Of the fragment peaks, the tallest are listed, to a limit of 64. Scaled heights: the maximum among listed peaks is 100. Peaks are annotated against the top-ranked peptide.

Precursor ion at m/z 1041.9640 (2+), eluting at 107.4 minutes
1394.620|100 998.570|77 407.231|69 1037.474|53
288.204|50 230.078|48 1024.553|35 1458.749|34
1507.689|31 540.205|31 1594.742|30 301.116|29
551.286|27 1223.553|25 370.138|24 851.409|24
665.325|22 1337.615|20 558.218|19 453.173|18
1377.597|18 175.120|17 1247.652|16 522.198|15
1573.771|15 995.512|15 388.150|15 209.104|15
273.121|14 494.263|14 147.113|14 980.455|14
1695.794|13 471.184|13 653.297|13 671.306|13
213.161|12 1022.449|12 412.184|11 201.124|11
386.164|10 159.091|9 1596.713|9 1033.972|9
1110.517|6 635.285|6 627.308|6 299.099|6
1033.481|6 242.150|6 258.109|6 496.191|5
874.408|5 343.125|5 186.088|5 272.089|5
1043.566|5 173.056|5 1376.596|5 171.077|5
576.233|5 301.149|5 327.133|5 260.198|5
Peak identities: 147.11 y1 +K, 407.23 y3 +PY, 494.26 y4 +S, 551.29 y5 +G, 665.33 y6 +N, 851.41 y7 +W, 980.46 y8 +E, 1037.47 y9 +G, 1223.55 y10 +W, 1337.62 y11 +N, 1394.62 y12 +G, 1507.69 y13 +I, 1594.74 y14 +S, 1695.79 y15 +T, 173.06 b2 +DG, 230.08 b3 +G, 301.12 b4 +A, 388.15 b5 +S, 576.23 b7 +TS, 1376.60 y12-18, 1377.60 y12-17, 370.14 b5-18, 471.18 b6-18, 558.22 b7-18, 671.31 b8-18, 273.12 a4, 186.09 internal GGA, 201.12 internal SI, 159.09 Imm-W
Candidate sequences:
* DGGASTSIGNWGEWNGSPYK (99%)
Chemical formula: C91H127N25O32
Precursor mass error: +2.7 ppm
Matched intensity: 58%
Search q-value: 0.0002
Precursor neutral mass: 2081.913 Da
Residues the ladder does not order: D1-G2, P18-Y19

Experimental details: Sample origin: Nematostella vectensis. The sample: material: whole polyps (3 females pooled); strain: North Carolina population; treatment: control (20 °C, normal conditions). Proteins were subjected to digestion with trypsin. Tandem mass spectra were obtained on Q Exactive by means of HCD fragmentation.